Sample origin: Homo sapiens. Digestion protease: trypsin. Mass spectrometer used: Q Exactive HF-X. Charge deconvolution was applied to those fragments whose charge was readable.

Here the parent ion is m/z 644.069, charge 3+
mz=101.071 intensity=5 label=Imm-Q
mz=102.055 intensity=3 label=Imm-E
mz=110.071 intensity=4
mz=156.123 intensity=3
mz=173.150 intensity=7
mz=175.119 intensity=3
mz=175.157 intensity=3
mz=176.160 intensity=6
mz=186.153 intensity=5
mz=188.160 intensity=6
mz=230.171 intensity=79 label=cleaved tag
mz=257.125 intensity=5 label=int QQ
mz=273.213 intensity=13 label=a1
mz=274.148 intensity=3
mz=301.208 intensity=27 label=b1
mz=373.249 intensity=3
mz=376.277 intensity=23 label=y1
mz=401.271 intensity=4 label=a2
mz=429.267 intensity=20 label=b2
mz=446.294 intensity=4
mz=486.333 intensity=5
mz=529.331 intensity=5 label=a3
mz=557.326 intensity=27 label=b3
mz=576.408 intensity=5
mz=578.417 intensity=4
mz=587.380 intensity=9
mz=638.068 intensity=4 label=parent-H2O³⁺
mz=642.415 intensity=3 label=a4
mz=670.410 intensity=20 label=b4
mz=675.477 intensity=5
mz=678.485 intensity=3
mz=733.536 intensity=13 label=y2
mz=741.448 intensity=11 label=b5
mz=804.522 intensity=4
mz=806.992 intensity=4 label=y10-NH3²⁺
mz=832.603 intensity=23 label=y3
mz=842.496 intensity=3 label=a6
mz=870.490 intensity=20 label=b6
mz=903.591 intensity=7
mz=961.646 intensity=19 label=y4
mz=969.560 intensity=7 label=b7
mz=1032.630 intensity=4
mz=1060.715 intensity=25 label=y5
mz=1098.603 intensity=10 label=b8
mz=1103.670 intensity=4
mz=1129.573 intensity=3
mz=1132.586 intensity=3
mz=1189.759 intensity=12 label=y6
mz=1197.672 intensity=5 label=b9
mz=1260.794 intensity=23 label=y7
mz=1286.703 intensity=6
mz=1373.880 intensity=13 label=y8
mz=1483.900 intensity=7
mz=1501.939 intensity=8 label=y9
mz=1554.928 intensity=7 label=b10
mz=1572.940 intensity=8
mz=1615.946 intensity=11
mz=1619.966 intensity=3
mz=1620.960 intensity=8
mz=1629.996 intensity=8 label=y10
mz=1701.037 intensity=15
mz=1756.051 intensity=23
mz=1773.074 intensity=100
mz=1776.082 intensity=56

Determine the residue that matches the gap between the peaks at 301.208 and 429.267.
Peak-to-peak difference 128.059; matches glutamine (Q), residue mass 128.059.

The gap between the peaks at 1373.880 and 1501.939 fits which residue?
The match is glutamine (Q): gap 128.059, residue mass 128.059.

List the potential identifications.
(tmt)-AQQLAEVEVK(tmt)K(tmt)
Estimated confidence: 99%

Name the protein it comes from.
Major vault protein (MVP, Q14764), residues 784 to 794.

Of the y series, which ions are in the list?
y1, y2, y3, y4, y5, y6, y7, y8, y9 and y10.

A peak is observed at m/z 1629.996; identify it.
What appears at m/z 1629.996 is y10, namely the last 10 residues (QQLAEVEVKK), charge 1+.